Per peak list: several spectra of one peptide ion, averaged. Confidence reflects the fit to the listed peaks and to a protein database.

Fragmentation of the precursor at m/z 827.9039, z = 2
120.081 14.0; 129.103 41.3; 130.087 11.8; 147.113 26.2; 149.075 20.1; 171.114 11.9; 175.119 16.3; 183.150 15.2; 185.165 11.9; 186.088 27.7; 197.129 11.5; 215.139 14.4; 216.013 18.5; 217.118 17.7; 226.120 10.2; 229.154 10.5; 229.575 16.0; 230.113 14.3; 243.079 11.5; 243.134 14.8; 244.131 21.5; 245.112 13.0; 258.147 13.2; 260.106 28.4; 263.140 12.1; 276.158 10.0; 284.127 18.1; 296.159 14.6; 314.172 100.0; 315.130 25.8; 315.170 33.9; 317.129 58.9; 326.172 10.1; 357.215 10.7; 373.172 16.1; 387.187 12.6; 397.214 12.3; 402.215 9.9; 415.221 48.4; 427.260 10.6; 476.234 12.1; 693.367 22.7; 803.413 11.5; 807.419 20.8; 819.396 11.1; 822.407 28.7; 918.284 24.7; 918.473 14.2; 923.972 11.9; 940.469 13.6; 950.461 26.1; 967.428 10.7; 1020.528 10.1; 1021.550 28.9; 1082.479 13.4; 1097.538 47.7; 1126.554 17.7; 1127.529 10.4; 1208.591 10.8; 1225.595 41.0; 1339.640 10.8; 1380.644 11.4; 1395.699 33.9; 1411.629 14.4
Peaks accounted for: 175.119 y(1) +R; 693.367 y(5); 822.407 y(6) +E; 950.461 y(7) +Q; 1097.538 y(8) +F; 1225.595 y(9) +Q; 1395.699 y(11) +GI; 260.106 b(2) +MQ; 317.129 b(3) +G; 243.079 b(2)-17; 819.396 parent-17^2; 120.081 imm. F
ID: MQGIQFQENYIQR, confident
Matched intensity: 27%
Cleavages seen: 8 of 12
Stretches of unproven order: M1-Q2, N9-Q12

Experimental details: The sample under study is from Escherichia coli. Fragmentation method: HCD.